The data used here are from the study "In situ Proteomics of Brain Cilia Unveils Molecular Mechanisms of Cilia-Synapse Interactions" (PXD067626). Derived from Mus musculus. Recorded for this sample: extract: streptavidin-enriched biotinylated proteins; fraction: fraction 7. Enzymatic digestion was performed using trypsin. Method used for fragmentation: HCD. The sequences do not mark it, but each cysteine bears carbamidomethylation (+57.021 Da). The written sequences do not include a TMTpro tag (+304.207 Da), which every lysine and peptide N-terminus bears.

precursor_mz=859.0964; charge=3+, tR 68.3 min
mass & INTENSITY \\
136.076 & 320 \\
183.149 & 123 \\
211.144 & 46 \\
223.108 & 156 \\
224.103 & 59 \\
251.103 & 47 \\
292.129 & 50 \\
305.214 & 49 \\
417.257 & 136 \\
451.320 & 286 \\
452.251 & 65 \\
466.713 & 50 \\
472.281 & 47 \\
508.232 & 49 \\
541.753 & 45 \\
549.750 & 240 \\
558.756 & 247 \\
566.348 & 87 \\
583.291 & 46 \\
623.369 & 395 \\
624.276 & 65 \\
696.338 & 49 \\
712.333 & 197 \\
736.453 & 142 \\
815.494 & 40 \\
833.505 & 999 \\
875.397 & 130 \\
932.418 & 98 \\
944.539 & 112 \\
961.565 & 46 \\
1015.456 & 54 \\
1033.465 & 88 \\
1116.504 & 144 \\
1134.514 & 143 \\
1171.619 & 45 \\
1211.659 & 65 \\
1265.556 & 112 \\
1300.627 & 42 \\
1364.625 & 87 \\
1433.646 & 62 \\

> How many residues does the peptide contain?
The peptide is 17 residues long.

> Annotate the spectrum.
136.076 Imm-Y; 183.149 int(PL-CO); 211.144 int(PL); 223.108 int(SY-CO); 251.103 int(SY); 292.129 int(YQ); 305.214 intact tag; 417.257 y5(2+); 451.320 y1; 452.251 b1; 472.281 y6-H2O(2+); 566.348 y2; 583.291 b2; 623.369 y3; 712.333 b3; 736.453 y4; 815.494 y5-H2O; 833.505 y5; 875.397 b4; 932.418 b5; 944.539 y6-NH3; 961.565 y6; 1015.456 b6-H2O; 1033.465 b6; 1116.504 b7-H2O; 1134.514 b7; 1211.659 y8; 1265.556 b8; 1300.627 b9-CH4SO; 1364.625 b9; 1433.646 b10-H2O

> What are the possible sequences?
M(ox)MEYGTTMVSYQPLGDK
Certainty: 85%
Also possible: MM(ox)EYGTTMVSYQPLGDK, 15%
These differ only in where the modification sits.

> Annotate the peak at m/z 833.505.
The ion observed at m/z 833.505 is y5. It represents the last 5 residues (PLGDK), charge 1+.

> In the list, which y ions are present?
y1, y2, y3, y4, y5, y6 and y8.

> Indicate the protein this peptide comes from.
Glutamate decarboxylase 2 (Gad2, P48320), residues 537 to 553.

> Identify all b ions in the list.
b1, b2, b3, b4, b5, b6, b7, b8 and b9.